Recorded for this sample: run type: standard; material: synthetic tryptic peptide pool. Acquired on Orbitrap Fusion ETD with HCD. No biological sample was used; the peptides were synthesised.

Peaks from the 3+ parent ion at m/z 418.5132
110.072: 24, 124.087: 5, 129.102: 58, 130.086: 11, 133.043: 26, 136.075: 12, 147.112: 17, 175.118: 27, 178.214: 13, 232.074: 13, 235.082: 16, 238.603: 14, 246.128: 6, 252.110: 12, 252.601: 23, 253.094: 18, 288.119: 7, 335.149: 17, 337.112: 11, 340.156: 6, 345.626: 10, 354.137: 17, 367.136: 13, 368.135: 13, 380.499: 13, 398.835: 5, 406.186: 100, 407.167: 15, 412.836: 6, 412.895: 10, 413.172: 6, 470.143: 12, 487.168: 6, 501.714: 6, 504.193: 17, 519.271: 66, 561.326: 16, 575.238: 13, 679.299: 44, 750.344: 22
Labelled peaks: H immonium (110.072) | C(cam) immonium (133.043) | y1 (175.118) | internal AC[Carbamidomethyl] (232.074) | b2-NH3 (235.082) | b2 (252.110) | b4++ (252.601) | internal HD (253.094) | b5++ (288.119) | y2 (335.149) | y5++ (340.156) | b3 (367.136) | b6++ (368.135) | y9+++ (380.499) | y3 (406.186) | prec-NH3+++ (412.836) | prec-NH3+++ isotope (413.172) | b4-NH3 (487.168) | y8++ (501.714) | b4 (504.193) | y4 (519.271) | b5 (575.238) | y5 (679.299) | y6 (750.344)
First choice: NHDHAC[Carbamidomethyl]IAC[Carbamidomethyl]R (0.99)
Mods: carbamidomethylation on C6 and carbamidomethylation on C9 | Elemental formula: C48H76N20O16S2 | Monoisotopic mass: 1252.5190 Da | Precursor error: -0.9 ppm | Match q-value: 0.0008 | Neutral mass: 1252.518 Da | Residues the ladder does not order: none